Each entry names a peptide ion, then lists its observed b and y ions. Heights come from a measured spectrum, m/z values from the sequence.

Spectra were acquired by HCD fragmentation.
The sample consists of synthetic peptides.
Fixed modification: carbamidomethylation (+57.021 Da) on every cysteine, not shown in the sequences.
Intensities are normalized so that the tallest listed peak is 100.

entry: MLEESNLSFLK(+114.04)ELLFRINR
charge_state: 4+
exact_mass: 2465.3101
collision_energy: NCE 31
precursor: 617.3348
mz: [175.119, 245.132, 353.211, 374.174, 409.753, 466.295, 472.621, 521.644, 530.817, 550.654, 588.349, 626.363, 651.886, 655.374, 698.388, 704.292, 708.428, 741.402, 779.097, 781.962, 825.478, 882.020, 939.041, 982.557, 1047.079, 1111.600]
rel_int: [2, 21, 2, 4, 2, 5, 5, 6, 11, 2, 2, 2, 31, 7, 7, 5, 32, 13, 6, 45, 100, 23, 13, 36, 19, 5]
ann: ["y1+", "b2+", "y5++", "b3+", "y6++", "y7++", "y10+++", "y11+++", "y8++", "y12+++", "y13+++", "y14+++", "y9++", "y15+++", "y16+++", "b6+", "y10++", "y17+++", "y18+++", "y11++", "y12++", "y13++", "y14++", "y15++", "y16++", "y17++"]

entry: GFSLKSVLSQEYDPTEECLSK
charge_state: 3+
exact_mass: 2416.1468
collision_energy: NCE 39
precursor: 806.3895
mz: [147.113, 205.097, 234.145, 292.129, 347.229, 405.213, 482.226, 507.260, 533.308, 620.340, 636.302, 719.409, 765.345, 832.493, 866.392, 963.445, 1047.583, 1078.472, 1241.535]
rel_int: [22, 35, 40, 55, 24, 11, 22, 59, 10, 26, 40, 35, 34, 22, 44, 100, 3, 18, 9]
ann: ["y1+", "b2+", "y2+", "b3+", "y3+", "b4+", "y8++", "y4+", "b5+", "b6+", "y5+", "b7+", "y6+", "b8+", "y7+", "y8+", "b10+", "y9+", "y10+"]

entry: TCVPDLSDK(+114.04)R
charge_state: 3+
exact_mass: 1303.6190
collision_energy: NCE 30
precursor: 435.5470
mz: [175.119, 262.086, 310.162, 361.154, 366.704, 417.257, 458.207, 472.743, 522.278, 532.284, 573.234, 602.293, 619.316, 686.318, 732.400, 847.427, 944.480]
rel_int: [13, 74, 6, 57, 5, 68, 4, 49, 9, 42, 18, 3, 100, 4, 27, 28, 21]
ann: ["y1+", "b2+", "y4++", "b3+", "y5++", "y2+", "b4+", "y7++", "y8++", "y3+", "b5+", "y9++", "y4+", "b6+", "y5+", "y6+", "y7+"]

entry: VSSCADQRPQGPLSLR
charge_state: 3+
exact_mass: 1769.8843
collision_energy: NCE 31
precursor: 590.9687
mz: [175.119, 187.108, 288.203, 512.307, 576.336, 633.849, 669.368, 749.383, 792.899, 836.415, 867.505]
rel_int: [16, 25, 3, 12, 97, 47, 81, 47, 100, 94, 9]
ann: ["y1+", "b2+", "y2+", "y9++", "y10++", "y11++", "y12++", "y13++", "y14++", "y15++", "y8+"]

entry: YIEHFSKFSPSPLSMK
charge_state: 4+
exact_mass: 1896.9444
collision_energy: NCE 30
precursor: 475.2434
mz: [147.113, 277.155, 278.153, 288.165, 365.185, 380.207, 403.550, 412.873, 478.269, 498.259, 541.273, 543.256, 570.280, 575.322, 578.968, 618.806, 662.322, 678.355, 690.325, 759.407, 777.357, 811.406, 846.439, 993.507, 1139.552]
rel_int: [28, 11, 19, 43, 53, 11, 8, 6, 35, 7, 5, 7, 10, 100, 8, 5, 21, 5, 5, 12, 7, 2, 6, 4, 2]
ann: ["y1+", "b2+", "y2+", "y5++", "y3+", "y7++", "y11+++", "b10+++", "y4+", "y13+++", "y14+++", "b4+", "b9++", "y5+", "y15+++", "b10++", "b11++", "y12++", "b5+", "y7+", "b6+", "y14++", "y8+", "y9+", "b9+"]

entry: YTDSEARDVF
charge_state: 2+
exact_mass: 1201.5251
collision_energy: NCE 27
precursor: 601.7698
mz: [166.086, 265.118, 265.155, 380.145, 467.177, 469.696, 519.230, 520.238, 536.283, 596.220, 607.320, 736.362, 823.394, 938.421, 1037.453, 1039.469]
rel_int: [14, 28, 2, 5, 2, 9, 3, 2, 5, 1, 19, 12, 29, 100, 13, 32]
ann: ["y1+", "b2+", "y2+", "b3+", "b4+", "b8++", "b9++", "y9++", "y4+", "b5+", "y5+", "y6+", "y7+", "y8+", "b9+", "y9+"]

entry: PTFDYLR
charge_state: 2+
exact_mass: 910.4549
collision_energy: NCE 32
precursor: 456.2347
mz: [175.119, 199.108, 288.203, 357.184, 451.266, 461.203, 566.293, 713.362, 814.409]
rel_int: [26, 19, 7, 1, 41, 2, 21, 77, 100]
ann: ["y1+", "b2+", "y2+", "y5++", "y3+", "b4+", "y4+", "y5+", "y6+"]

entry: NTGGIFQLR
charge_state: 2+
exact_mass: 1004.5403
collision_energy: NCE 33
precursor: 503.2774
mz: [175.119, 216.098, 273.119, 282.169, 288.203, 330.141, 416.262, 563.330, 676.414, 733.436, 790.457, 891.505]
rel_int: [14, 29, 1, 2, 9, 6, 15, 69, 11, 28, 100, 7]
ann: ["y1+", "b2+", "b3+", "y4++", "y2+", "b4+", "y3+", "y4+", "y5+", "y6+", "y7+", "y8+"]

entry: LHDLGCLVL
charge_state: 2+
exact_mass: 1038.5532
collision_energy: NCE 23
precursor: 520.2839
mz: [132.102, 231.170, 348.660, 405.202, 454.737, 479.261, 536.283, 696.313, 809.397, 908.466]
rel_int: [15, 18, 9, 37, 22, 1, 1, 31, 100, 34]
ann: ["y1+", "y2+", "b6++", "b7++", "b8++", "b4+", "b5+", "b6+", "b7+", "b8+"]

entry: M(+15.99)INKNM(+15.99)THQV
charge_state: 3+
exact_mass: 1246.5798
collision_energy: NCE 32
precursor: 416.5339
mz: [118.086, 246.145, 261.127, 383.204, 433.199, 484.251, 494.237, 631.287, 745.330, 865.391]
rel_int: [58, 100, 38, 69, 96, 78, 73, 38, 62, 96]
ann: ["y1+", "y2+", "b2+", "y3+", "b7++", "y4+", "y8++", "y5+", "y6+", "b7+"]